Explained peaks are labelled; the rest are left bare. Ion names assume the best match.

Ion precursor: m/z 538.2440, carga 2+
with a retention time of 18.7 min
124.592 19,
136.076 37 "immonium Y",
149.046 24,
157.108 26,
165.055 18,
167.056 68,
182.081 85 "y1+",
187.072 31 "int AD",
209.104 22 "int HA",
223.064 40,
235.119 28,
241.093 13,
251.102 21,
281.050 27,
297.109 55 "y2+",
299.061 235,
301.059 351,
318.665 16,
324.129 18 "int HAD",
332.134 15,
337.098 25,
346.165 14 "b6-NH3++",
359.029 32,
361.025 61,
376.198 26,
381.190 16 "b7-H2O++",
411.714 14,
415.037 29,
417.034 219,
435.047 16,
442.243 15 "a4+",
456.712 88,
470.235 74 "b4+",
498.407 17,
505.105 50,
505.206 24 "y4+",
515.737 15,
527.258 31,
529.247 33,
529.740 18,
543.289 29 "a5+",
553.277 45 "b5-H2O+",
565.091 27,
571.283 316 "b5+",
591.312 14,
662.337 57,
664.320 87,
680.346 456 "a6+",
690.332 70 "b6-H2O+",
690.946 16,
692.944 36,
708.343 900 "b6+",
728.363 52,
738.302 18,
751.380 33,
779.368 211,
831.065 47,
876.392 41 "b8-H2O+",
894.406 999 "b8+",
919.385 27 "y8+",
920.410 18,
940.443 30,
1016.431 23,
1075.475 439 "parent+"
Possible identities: {"RPSETHADY": 0.99}
Precursor error: +0.4 ppm; Share of listed intensity explained: 62%; Backbone bonds with an ion: 6 of 8; From protein: E3 ubiquitin-protein ligase XIAP (XIAP, P98170); Residues: 131-139

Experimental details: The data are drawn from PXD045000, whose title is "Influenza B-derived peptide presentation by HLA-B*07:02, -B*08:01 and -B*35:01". In terms of species, the sample is from Homo sapiens. Sample details: strain: C1R.B*35:01; material: B-lymphoblastoid cells; genotype: transfected with HLA-B*35:01; treatment: uninfected; extract: HLA class I peptides immunopurified with W6/32 antibody; fraction: pool 6. No protease step here; the peptides were measured undigested. The data come from Q Exactive.